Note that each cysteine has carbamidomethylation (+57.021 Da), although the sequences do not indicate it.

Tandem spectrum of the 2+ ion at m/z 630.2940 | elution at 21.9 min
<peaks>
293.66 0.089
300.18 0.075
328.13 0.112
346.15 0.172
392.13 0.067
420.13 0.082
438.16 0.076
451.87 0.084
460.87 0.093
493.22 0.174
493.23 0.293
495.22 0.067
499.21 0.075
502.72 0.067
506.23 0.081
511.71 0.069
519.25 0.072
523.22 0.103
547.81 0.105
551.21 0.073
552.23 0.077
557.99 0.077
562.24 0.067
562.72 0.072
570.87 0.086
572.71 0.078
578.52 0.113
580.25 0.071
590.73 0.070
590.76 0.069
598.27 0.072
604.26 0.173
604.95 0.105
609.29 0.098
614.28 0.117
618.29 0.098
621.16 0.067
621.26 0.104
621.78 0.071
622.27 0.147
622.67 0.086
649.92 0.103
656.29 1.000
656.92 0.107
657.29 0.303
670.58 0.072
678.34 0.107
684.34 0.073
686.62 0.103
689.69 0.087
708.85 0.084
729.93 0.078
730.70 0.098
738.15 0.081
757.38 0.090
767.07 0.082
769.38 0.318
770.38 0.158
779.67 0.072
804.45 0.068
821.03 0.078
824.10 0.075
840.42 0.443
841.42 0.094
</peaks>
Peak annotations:
  328.13 y3-H2O
  346.15 y3
  392.13 a4
  420.13 b4
  493.23 y4
  551.21 y9++
  604.26 b6
  621.26 precursor-H2O++
  656.29 y5
  769.38 y6
  770.38 y6 isotope
  840.42 y7
  841.42 y7 isotope
Likeliest peptide: TGNM[Oxidation]ALYFGNR
Confidence: 0.99
Theoretical neutral mass: 1258.5765 Da
Precursor error: -2.4 ppm
Source protein: Pyruvate dehydrogenase [NADP(+)], mitochondrial (PNO, Q94IN5)
Location: 1684-1694
Precursor neutral mass: 1258.573 Da
Residues the ladder does not order: T1-G2, N3-M4, G9-R11

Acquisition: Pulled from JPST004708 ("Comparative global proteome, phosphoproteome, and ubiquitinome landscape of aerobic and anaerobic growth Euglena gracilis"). Origin (species): Euglena gracilis. Enzyme used for proteolysis: trypsin. Fragment tolerance: 0.5 m/z.